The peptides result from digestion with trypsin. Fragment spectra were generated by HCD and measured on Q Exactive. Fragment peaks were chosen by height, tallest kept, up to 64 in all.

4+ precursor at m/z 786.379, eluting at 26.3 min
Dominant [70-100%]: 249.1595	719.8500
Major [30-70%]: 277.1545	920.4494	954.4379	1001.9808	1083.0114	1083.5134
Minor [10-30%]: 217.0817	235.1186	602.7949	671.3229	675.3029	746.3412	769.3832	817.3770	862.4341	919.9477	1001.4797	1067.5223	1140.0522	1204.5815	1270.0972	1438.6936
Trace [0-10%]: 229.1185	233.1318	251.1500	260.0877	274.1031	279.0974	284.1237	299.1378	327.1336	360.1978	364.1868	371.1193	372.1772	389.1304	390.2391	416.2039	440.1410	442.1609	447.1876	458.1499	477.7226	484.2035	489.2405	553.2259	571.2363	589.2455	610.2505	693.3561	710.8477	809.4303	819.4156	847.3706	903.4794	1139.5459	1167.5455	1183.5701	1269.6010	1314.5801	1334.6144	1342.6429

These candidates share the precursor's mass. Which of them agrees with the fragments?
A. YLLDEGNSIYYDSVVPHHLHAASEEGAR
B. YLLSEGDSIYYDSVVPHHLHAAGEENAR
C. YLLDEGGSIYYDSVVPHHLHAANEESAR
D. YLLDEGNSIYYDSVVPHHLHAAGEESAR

YLLSEGDSIYYDSVVPHHLHAAGEENAR (B).

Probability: 99%
Fragment annotation: internal SE at 217.0817 | internal PH at 235.1186 | a(2) at 249.1595 | internal HL at 251.1500 | internal GDS at 260.0877 | internal SEG at 274.1031 | b(2) at 277.1545 | internal YD at 279.0974 | internal YY-CO at 299.1378 | internal YY at 327.1336 | y(3) at 360.1978 | internal SIY at 364.1868 | internal PHH at 372.1772 | internal SEGD at 389.1304 | b(3) at 390.2391 | internal YYD at 442.1609 | y(9)++ at 477.7226 | y(4) at 489.2405 | y(11)++ at 602.7949 | y(12)++ at 671.3229 | y(6) at 675.3029 | internal PHHLHA at 693.3561 | y(13)-H2O++ at 710.8477 | y(13)++ at 719.8500 | y(7) at 746.3412 | y(14)++ at 769.3832 | y(8) at 817.3770 | y(16)++ at 862.4341 | y(17)++ at 919.9477 | y(17)++ isotope at 920.4494 | y(9) at 954.4379 | y(18)++ at 1001.4797 | y(18)++ isotope at 1001.9808 | y(10) at 1067.5223 | y(19)++ at 1083.0114 | y(19)++ isotope at 1083.5134 | y(20)++ at 1139.5459 | y(20)++ isotope at 1140.0522 | y(11) at 1204.5815 | y(13) at 1438.6936